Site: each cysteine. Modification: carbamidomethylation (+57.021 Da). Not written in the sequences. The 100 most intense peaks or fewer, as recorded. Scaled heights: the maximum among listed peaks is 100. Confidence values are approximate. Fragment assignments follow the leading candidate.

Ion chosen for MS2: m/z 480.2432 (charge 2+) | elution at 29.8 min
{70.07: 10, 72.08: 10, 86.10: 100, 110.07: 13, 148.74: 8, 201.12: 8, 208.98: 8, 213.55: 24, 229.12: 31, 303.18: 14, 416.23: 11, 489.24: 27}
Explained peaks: y_2 = 303.18; y_4 = 489.24; b_2 = 229.12; a_2 = 201.12; immonium L/I = 86.10
First choice: LDEIGEQR
Reliability: good
Other candidates: -
Modifications: none | Formula: C39H66N12O16 | Calculated monoisotopic mass: 958.4720 Da | Share of listed intensity explained: 69% | Bonds covered: 3 of 7 | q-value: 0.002 | Measured neutral mass: 958.472 Da

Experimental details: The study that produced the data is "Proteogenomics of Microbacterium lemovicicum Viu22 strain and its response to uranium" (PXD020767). Sample source (organism): Microbacterium sp. LEw-1055. Conditions of this sample: strain: Viu22. Cleaved with trypsin. Spectra from Q Exactive HF.